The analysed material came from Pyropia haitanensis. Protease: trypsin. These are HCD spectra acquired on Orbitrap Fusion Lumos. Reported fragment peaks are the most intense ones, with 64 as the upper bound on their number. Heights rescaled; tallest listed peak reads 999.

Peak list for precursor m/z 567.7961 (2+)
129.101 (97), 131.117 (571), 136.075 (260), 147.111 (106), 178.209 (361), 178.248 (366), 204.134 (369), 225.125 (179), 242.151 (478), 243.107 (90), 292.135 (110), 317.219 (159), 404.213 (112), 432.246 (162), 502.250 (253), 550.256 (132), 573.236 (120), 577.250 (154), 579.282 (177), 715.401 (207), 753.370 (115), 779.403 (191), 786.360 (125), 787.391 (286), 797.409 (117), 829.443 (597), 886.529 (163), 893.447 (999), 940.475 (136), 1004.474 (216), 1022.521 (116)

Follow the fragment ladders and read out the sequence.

The 2+ precursor at m/z 567.7961 corresponds to a neutral mass of 1133.578 Da.

y series, read from the C-terminus, beginning at water plus a proton (19.018):
y1 147.111: +128.093 = K
y2 204.134: +57.023 = G
y3 317.219: +113.085 = L/I
y4 432.246: +115.027 = D
y5 579.282: +147.036 = M(+15.99)
y7 779.403: +200.121 = possibly L/I + S, or T + V
y8 893.447: +114.044 = N
Difference between MH+ and the last y ion: 241.14 = possibly L/I + Q

Partial sequence: {241.14}N{200.121}M[Oxidation]DLGK. L is written for L/I.

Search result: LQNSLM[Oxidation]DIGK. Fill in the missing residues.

Gap 241.14 -> LQ (241.143)
Gap 200.121 -> SL (200.116)
The whole peptide comes to 1133.575 Da, against 1133.578 measured.

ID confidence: 99%
Fragment ions: y1-H2O at 129.101 | y1 at 147.111 | y2 at 204.134 | b2-NH3 at 225.125 | b2 at 242.151 | QN internal at 243.107 | y3 at 317.219 | y4 at 432.246 | y9-H2O^2+ at 502.250 | y5 at 579.282 | y7-CH4SO at 715.401 | y7 at 779.403 | y8-CH4SO at 829.443 | y8 at 893.447 | y9-NH3 at 1004.474